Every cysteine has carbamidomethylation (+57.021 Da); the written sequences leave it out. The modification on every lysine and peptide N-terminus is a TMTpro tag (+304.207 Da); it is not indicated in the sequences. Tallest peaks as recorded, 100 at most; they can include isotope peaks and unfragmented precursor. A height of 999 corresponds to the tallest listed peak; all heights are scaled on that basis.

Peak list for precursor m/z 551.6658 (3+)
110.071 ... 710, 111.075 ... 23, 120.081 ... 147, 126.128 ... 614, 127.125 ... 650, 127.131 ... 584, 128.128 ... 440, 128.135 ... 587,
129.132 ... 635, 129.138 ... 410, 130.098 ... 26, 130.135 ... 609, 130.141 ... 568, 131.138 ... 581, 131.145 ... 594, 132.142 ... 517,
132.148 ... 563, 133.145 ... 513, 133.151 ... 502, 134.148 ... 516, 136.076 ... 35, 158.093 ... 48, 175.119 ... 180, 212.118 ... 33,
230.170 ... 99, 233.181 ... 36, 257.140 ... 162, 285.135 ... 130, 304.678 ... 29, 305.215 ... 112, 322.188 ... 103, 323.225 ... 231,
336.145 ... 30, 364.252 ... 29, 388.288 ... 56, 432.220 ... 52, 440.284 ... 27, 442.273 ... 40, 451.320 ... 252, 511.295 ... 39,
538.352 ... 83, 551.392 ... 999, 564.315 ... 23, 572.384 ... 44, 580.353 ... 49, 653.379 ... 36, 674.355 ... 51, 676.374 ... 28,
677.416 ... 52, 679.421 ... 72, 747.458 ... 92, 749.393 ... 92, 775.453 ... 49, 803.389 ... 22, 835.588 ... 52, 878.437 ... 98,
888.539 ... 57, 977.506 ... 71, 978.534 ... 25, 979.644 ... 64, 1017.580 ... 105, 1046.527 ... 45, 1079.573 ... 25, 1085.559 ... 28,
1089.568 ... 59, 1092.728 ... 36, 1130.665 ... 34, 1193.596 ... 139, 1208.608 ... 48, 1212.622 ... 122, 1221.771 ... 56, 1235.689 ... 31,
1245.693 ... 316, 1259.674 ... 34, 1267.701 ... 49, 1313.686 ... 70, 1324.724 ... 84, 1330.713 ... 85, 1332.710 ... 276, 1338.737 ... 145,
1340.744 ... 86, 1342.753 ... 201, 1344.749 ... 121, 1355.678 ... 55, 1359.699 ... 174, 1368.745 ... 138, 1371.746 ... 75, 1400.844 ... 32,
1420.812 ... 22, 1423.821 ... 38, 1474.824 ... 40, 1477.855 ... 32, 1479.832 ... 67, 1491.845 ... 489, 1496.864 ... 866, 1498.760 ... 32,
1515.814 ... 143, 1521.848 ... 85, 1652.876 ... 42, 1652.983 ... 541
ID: IKELEQER, probability 0.90
Theoretical neutral mass: 1651.9754 Da; Error: +0.1 ppm; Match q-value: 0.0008; Protein match: Survival of motor neuron-related-splicing factor 30 (Smndc1, Q4QQU6); Position in protein: 164-171; Precursor neutral mass: 1651.976 Da; Stretches of unproven order: Q6-E7
Marked peaks:
127.125	reporter
129.132	reporter
126.128	reporter
130.135	reporter
131.145	reporter
128.135	reporter
127.131	reporter
131.138	reporter
130.141	reporter
132.148	reporter
1652.983	prec
132.142	reporter
134.148	reporter
133.145	reporter
133.151	reporter
128.128	reporter
129.138	reporter
175.119	y1
305.215	tag ion
538.352	b4-NH3++
979.644	b3
1221.771	b5
432.220	y3
158.093	y1-NH3
1092.728	b4
1235.689	y7
803.389	y6

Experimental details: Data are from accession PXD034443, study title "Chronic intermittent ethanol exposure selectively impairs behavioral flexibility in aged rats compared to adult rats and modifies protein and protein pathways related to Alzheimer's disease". Taxonomy: Rattus norvegicus. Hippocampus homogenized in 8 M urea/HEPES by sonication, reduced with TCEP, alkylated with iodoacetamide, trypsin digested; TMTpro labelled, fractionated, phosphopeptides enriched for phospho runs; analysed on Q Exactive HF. Conditions of this sample: material: hippocampus; time: young adult (8 weeks old at start); tmt mix: ethanol gavage and water gavage rats; fraction: 3. Enzyme: trypsin. Instrument used: Q Exactive HF.